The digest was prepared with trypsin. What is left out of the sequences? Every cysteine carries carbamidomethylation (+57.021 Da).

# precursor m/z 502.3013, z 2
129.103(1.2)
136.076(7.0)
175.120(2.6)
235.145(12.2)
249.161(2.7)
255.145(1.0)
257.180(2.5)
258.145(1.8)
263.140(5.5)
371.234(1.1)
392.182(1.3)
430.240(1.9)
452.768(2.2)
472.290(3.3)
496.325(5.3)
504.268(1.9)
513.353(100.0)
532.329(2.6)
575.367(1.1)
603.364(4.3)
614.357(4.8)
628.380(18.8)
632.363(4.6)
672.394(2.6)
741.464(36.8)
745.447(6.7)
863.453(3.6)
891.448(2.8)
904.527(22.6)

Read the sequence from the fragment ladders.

From precursor m/z 502.3013 and charge 2+, the neutral mass comes to 1002.588 Da.

Stepping through the y ions from the C-terminus, beginning from water plus a proton (19.018):
y1 175.120: +156.102 = R
y 513.353: +338.233 = a gap of unknown composition
y 628.380: +115.027 = D
y 741.464: +113.084 = L/I
y 904.527: +163.063 = Y
Delta (MH+ - last y): 99.07 = V

Together the steps give VYLD(338.233 Da)R, with each open stretch written as its mass. L = Leu or Ile.

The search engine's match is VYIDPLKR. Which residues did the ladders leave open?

PLK weighs 338.232, for the gap of 338.233.
The peptide's calculated mass is 1002.586 Da.

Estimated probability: 99%
Interpreted peaks:
136.076 → imm Y
175.120 → y1
235.145 → a2
257.180 → y4 2+
263.140 → b2
371.234 → y6 2+
392.182 → internal-YID
452.768 → y7 2+
496.325 → y4-NH3
513.353 → y4
628.380 → y5
741.464 → y6
904.527 → y7
Probable co-eluting peptide: RVLYACQLASAPR (3+), giving y4 430.240, b4 532.329, b5 603.364, b7 891.448